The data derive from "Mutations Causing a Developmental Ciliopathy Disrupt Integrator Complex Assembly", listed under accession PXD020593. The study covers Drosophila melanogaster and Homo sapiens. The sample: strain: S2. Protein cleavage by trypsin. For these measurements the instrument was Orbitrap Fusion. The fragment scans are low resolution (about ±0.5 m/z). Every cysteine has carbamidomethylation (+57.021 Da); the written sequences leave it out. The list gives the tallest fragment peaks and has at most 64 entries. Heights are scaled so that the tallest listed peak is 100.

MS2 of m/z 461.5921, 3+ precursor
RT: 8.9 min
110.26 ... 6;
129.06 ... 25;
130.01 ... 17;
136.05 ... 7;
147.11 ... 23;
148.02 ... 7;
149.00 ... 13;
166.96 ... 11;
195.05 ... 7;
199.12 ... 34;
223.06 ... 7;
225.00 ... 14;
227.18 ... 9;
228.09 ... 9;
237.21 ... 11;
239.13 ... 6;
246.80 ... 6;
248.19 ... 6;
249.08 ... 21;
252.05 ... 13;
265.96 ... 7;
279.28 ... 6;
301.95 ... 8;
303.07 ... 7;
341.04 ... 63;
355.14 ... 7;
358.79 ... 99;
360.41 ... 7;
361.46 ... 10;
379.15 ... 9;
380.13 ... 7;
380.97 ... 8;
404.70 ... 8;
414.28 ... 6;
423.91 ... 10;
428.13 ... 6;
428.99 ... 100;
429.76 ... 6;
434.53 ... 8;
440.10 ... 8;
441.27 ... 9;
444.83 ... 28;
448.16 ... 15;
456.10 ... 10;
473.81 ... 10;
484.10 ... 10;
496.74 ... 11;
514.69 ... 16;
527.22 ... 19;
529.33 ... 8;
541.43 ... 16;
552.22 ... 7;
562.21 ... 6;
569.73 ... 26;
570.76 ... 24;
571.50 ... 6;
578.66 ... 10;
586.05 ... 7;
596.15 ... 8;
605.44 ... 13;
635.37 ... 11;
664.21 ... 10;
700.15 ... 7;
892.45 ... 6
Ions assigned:
y1: 147.11
y4: 440.10
y5: 527.22
y6: 664.21
y9^2: 514.69
y10^2: 578.66
y11^2: 635.37
b2: 227.18
b3: 355.14
b4^2: 246.80
b6^2: 360.41
b7^2: 428.99
y1-H2O: 129.06
a2: 199.12
b10^2 or y10-H2O^2: 569.73
imm(H): 110.26
ID: LIQHVQHSHGVK
Match confidence: 99%
PTMs: none; Chemical formula: C61H99N21O16; Precursor mass error: -2.5 ppm; Precursor neutral mass: 1381.754 Da